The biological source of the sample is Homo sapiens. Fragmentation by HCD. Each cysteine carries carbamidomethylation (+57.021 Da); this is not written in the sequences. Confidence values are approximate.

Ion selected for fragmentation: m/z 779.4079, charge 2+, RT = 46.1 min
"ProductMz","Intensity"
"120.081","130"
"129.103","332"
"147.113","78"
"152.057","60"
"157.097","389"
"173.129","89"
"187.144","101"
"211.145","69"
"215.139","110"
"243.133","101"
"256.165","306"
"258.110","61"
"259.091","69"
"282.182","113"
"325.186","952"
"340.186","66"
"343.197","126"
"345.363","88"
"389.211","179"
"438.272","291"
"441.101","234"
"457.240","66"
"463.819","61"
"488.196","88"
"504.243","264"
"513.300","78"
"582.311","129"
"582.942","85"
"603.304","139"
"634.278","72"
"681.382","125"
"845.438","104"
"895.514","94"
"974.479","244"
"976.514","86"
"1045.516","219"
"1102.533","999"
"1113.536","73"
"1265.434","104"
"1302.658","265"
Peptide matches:
1) (carb)-LVSIGAEEIVDGNAK (near certain)
Modified residues: carbamylation on the N-terminus | Calculated mass: 1556.8046 Da | Error: -2.2 ppm | Backbone bonds with an ion: 11 of 14 | Protein's organism: Homo sapiens | Residues the ladder does not order: E8-I9, G12-A14
Peak labels: 129.103 a1, 147.113 y1, 157.097 b1, 215.139 internal EI-CO, 243.133 internal EI, 256.165 b2, 258.110 internal GAE, 259.091 internal EE, 325.186 b3-H2O, 343.197 b3, 389.211 y4, 438.272 b4-H2O, 504.243 y5, 513.300 b5, 603.304 y6, 845.438 y8, 974.479 y9, 1045.516 y10, 1102.533 y11, 1302.658 y13